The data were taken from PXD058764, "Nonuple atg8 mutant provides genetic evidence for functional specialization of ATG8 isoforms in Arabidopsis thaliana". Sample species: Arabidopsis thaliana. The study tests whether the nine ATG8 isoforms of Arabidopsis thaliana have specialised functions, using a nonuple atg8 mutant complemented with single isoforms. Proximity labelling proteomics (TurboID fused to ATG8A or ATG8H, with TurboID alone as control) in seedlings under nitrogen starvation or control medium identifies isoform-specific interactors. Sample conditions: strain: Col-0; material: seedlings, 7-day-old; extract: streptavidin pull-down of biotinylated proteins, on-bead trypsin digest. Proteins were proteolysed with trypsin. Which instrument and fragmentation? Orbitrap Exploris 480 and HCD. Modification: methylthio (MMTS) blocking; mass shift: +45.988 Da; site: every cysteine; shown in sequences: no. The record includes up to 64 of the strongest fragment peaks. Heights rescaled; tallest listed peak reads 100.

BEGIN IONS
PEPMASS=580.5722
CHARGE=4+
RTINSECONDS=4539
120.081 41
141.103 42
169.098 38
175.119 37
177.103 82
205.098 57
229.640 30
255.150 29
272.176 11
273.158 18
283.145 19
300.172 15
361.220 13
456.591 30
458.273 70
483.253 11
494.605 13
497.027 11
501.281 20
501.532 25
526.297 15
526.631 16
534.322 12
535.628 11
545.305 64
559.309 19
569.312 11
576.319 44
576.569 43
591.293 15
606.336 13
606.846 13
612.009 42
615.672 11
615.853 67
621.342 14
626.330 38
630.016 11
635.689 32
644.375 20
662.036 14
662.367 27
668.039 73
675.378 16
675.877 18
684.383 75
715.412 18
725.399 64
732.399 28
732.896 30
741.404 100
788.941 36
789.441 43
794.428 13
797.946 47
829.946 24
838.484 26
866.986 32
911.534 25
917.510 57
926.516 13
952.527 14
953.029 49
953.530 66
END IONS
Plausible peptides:
1. GFLPAT(-18.01)GVLNHYRPVAVSPSVR (prob. 25%)
Observed mass: 2318.260 Da
What each peak is: 175.119 y1, 361.220 y3, 458.273 y4, 229.640 y4++, 545.305 y5, 273.158 y5++, 644.375 y6, 715.412 y7, 911.534 y9, 534.322 y10++, 615.853 y11++, 684.383 y12++, 456.591 y12+++, 741.404 y13++, 494.605 y13+++, 797.946 y14++, 917.510 y17++, 612.009 y17+++, 953.029 y18++, 635.689 y18+++, 668.039 y19+++, 501.281 y19++++, 205.098 b2, 569.312 b6, 626.330 b7, 725.399 b8, 838.484 b9, 952.527 b10, 535.628 b15+++, 559.309 b16+++, 621.342 b18+++, 606.846 y11-H2O++, 675.378 y12-H2O++, 732.399 y13-H2O++, 732.896 y13-NH3++, 788.941 y14-H2O++, 789.441 y14-NH3++, 866.986 y16-H2O++, 300.172 b3-H2O, 794.428 b15-NH3++, 829.946 b16-NH3++, 177.103 a2, 576.319 parent-NH3++++, 141.103 int(PA-CO), 169.098 int(PA), 120.081 F immonium, 501.532 y19++++ iso1, 576.569 parent-NH3++++ iso1, 675.877 y12-H2O++ iso1, 953.530 y18++ iso1